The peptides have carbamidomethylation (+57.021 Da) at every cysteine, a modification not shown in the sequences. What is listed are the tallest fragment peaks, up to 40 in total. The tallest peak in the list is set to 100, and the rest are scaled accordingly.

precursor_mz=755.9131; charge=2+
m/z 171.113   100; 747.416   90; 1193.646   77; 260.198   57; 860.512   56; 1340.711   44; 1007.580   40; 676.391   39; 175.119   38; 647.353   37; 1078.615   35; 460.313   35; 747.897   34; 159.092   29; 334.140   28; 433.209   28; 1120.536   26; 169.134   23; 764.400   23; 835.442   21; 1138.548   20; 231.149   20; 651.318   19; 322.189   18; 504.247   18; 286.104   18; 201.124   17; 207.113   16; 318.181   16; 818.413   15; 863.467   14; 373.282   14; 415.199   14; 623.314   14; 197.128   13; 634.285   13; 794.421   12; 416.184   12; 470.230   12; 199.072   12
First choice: (ac)-KFDAFLASESLIK
Confidence: 90%
Could also be: none
Modifications: acetylation on the N-terminus | Mass error: +2.5 ppm | Share of listed intensity explained: 66% | Backbone bonds with an ion: 10 of 12 | Protein: Large ribosomal subunit protein uL1 (RpL10A, Q5UAS9) | Organism: Bombyx mori
What each peak is:
mz,ion
171.113,b1
201.124,int SL
260.198,y2
318.181,b2
334.140,int FDA
373.282,y3
415.199,b3-H2O
416.184,b3-NH3
433.209,b3
460.313,y4
504.247,b4
634.285,b5-NH3
651.318,b5
676.391,y6
764.400,b6
818.413,b7-NH3
835.442,b7
860.512,y8
1007.580,y9
1078.615,y10
1120.536,b10-H2O
1138.548,b10
1193.646,y11
1340.711,y12

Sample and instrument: The origin of the sample is Bombyx mori. The sample: material: whole animal; time: egg, freshly laid (white); stage: egg. Enzyme: trypsin. The mass spectrometer used was Orbitrap Exploris 480, with HCD as the fragmentation method.